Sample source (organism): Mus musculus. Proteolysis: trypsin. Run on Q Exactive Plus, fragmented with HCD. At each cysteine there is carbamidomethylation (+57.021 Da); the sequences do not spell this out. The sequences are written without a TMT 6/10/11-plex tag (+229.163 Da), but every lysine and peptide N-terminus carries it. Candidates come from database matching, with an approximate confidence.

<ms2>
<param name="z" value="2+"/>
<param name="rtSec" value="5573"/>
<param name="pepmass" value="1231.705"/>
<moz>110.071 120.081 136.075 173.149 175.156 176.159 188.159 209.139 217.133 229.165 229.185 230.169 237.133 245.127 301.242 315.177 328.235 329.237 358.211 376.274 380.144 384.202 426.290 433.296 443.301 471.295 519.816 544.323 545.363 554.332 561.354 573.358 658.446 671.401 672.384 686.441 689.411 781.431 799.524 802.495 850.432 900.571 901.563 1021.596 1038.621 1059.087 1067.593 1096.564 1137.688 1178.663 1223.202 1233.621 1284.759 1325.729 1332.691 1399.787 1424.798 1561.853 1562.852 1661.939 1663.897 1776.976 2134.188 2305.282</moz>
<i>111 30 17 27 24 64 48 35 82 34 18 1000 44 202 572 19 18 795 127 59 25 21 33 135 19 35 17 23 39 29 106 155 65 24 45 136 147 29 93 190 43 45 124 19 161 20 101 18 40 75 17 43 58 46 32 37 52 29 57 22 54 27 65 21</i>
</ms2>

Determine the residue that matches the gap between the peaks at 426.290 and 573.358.
Gap of 147.068 observed, consistent with residue mass 147.068 for phenylalanine (F).

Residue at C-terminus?
The residue is lysine (K).

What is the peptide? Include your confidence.
VPFILTYDFVHVIQQGK
Estimated confidence: 0.99

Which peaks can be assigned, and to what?
y1 at 376.274, y2 at 433.296, y3 at 561.354, y4 at 689.411, y5 at 802.495, y6 at 901.563, y7 at 1038.621, y8 at 1137.688, y9 at 1284.759, y10 at 1399.787, y11 at 1562.852, y12 at 1663.897, y13 at 1776.976, y16 at 2134.188, y16++ at 1067.593, b1 at 329.237, b2 at 426.290, b3 at 573.358, b4 at 686.441, b5 at 799.524, b6 at 900.571, b8 at 1178.663, b9 at 1325.729, b10 at 1424.798, b11 at 1561.853, b11++ at 781.431, y3-NH3 at 544.323, y4-H2O at 671.401, y4-NH3 at 672.384, y7-NH3 at 1021.596, y16-NH3++ at 1059.087, a1 at 301.242, a3 at 545.363, a4 at 658.446, precursor-NH3++ at 1223.202, int(VH-CO) at 209.139, int(PF-CO) at 217.133, int(VH) at 237.133, int(PF) at 245.127, int(PFI) at 358.211, int(TYD) at 380.144, int(FVH) at 384.202, int(PFIL) at 471.295, immonium H at 110.071, immonium F at 120.081, immonium Y at 136.075, cleaved tag at 230.169

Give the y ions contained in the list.
y1, y2, y3, y4, y5, y6, y7, y8, y9, y10, y11, y12, y13 and y16.